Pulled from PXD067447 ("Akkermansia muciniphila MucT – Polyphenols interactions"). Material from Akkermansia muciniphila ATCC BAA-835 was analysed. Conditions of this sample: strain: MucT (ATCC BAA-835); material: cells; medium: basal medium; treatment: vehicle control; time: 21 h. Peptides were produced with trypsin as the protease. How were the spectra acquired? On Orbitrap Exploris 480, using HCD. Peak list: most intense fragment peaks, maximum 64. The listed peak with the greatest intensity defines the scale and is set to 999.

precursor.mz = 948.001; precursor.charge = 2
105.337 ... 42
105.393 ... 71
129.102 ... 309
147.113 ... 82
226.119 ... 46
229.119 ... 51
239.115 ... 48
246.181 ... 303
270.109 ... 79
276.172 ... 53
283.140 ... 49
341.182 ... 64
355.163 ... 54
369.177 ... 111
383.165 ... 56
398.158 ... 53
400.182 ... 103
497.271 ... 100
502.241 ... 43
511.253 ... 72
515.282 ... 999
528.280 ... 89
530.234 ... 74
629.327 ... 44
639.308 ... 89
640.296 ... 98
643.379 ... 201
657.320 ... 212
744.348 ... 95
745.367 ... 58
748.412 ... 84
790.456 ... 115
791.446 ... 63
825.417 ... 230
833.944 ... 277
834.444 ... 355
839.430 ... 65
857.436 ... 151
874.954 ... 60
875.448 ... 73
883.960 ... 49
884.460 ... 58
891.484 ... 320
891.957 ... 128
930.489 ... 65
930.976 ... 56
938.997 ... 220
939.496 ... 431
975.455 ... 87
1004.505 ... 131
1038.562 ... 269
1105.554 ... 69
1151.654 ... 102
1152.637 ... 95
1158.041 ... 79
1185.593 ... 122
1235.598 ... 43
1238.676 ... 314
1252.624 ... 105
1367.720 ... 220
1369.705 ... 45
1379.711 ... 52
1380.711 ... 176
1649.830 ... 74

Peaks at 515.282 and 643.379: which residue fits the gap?
They sit 128.097 apart, and that matches lysine (K) (residue mass 128.095).

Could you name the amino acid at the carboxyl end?
Lysine (K).

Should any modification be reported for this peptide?
No modifications to list.

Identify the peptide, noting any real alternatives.
IDGNKESLFTFKPGDVK (confidence 99%)

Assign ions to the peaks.
129.102 [y1-H2O] | 147.113 [y1] | 229.119 [b2] | 246.181 [y2] | 270.109 [int(PGD)] | 276.172 [int(FK)] | 369.177 [int(PGDV)] | 400.182 [b4] | 497.271 [y5-H2O] | 511.253 [b5-NH3] | 515.282 [y5] | 528.280 [b5] | 629.327 [a6] | 639.308 [b6-H2O] | 640.296 [b6-NH3] | 643.379 [y6] | 657.320 [b6] | 744.348 [b7] | 748.412 [y13++] | 790.456 [y7] | 825.417 [b15++] | 833.944 [y15++] | 834.444 [y15++ M+1] | 839.430 [b8-H2O] | 857.436 [b8] | 874.954 [b16++] | 875.448 [b16++ M+1] | 891.484 [y8] | 938.997 [p-H2O++] | 939.496 [p-NH3++] | 1004.505 [b9] | 1038.562 [y9] | 1105.554 [b10] | 1151.654 [y10] | 1235.598 [b11-NH3] | 1238.676 [y11] | 1252.624 [b11] | 1367.720 [y12] | 1380.711 [b12] | 1649.830 [b15]
Probably co-isolated: TSGHFPYYQESQYAPIPERDAMEK (3+), giving 383.165 [b4] | 530.234 [b5] | 975.455 [y8] | 1185.593 [y10]